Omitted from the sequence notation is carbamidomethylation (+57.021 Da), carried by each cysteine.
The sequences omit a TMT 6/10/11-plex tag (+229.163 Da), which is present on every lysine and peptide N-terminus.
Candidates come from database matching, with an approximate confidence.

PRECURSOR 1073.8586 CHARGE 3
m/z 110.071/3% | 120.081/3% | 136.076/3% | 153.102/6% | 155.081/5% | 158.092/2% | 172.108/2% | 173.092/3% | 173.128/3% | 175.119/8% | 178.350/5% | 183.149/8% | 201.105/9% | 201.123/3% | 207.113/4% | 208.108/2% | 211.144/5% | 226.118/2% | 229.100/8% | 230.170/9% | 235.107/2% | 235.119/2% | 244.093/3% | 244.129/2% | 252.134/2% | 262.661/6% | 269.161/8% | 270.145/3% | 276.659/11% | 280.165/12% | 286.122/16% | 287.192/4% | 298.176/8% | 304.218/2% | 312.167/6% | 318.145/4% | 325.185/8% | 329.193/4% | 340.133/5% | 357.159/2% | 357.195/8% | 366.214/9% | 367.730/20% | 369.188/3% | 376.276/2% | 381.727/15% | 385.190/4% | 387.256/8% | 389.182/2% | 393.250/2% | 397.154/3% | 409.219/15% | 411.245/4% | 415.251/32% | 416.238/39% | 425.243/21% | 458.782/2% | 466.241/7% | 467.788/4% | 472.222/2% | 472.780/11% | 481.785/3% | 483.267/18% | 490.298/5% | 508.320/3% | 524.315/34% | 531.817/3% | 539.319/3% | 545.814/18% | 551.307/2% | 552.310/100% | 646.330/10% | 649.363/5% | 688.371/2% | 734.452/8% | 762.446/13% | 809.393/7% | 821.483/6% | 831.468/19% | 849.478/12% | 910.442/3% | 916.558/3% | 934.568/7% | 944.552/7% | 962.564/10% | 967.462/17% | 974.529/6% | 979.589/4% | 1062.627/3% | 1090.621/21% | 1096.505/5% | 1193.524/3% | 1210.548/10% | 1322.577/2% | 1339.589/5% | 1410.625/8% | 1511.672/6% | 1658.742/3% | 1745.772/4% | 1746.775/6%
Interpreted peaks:
y1 +R	175.119
y3 +PG	329.193
y5 +GP	483.267
y6 +Y	646.330
y7 +Y	809.393
y8 +T	910.442
y9 +G	967.462
y10 +E	1096.505
y11 +N	1210.548
y12 +E	1339.589
y13 +A	1410.625
y14 +T	1511.672
y15 +F	1658.742
y16 +S	1745.772
b1 +G	287.192
b2 +Q	415.251
b3 +H	552.310
b3^2	276.659
b4 +P	649.363
b4^2	325.185
b5 +L	762.446
b5^2	381.727
b6 +S	849.478
b6^2	425.243
b7 +I	962.564
b7^2	481.785
b8 +Q	1090.621
b8^2	545.814
b11^2 +PMG	688.371
y1-NH3	158.092
y3-NH3	312.167
y4-NH3	409.219
y5-NH3	466.241
y11-NH3	1193.524
y12-NH3	1322.577
b6-H2O	831.468
b6-H2O^2	416.238
b7-H2O	944.552
b7-H2O^2	472.780
a2	387.256
a3	524.315
a5	734.452
a6	821.483
a7	934.568
a8	1062.627
int. GP	155.081
int. TA	173.092
int. LS-CO	173.128
int. PL-CO	183.149
int. PM-CO	201.105
int. LS	201.123
int. SF-CO	207.113
int. PL	211.144
int. QP	226.118
int. PM	229.100
int. SF	235.107
int. HP	235.119
int. EN	244.093
int. GVS	244.129
int. GPP	252.134
int. PLS-H2O	280.165
int. PMG	286.122
int. PLS	298.176
int. YGP	318.145
int. QPM	357.159
int. PMGV	385.190
int. PMGVS	472.222
int. PLSIQ	539.319
imm H	110.071
imm F	120.081
imm Y	136.076
tag ion	230.170
y16 isotope	1746.775
Putative peptide: GQHPLSIQPMGVSFTAENEGTYYGPPGR
Probability: 99%
PTMs: only the fixed ones; Elemental formula: C140[13C]4H216N37[15N]O44S; Calculated mass: 3218.5658 Da; Intensity explained: 85%; Measured neutral mass: 3218.554 Da; Order not fixed by the main ion series: P9-G11, G24-P25, P26-G27

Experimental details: The study's record names Homo sapiens and Mus musculus. Conditions of this sample: material: patient-derived xenograft tumor; clinical group: ER-positive breast cancer; fraction: 05. For digestion, trypsin was used. Data were collected with HCD fragmentation on LTQ Orbitrap.